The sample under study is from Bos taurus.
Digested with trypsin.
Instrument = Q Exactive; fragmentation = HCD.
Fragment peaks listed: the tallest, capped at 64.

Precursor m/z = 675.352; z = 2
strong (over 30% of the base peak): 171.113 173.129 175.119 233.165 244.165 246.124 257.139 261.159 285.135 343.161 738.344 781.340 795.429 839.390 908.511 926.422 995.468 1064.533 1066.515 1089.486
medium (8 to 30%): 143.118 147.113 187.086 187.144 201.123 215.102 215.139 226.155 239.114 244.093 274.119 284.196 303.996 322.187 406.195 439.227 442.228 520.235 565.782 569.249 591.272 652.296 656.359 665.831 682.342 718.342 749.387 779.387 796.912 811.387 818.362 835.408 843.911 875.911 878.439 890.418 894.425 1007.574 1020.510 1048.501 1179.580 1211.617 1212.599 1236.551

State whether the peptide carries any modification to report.
No modification to report.

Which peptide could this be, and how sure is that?
AVLATLETMDTGK
Certainty: near certain, 99%
Could also be: nothing close

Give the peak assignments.
y9 995.468
y10 1066.515
y7 781.340
b2 171.113
y1 147.113
a2 143.118
b3 284.196
y8 894.425
y6 652.296
y11 1179.580
y10-H2O 1048.501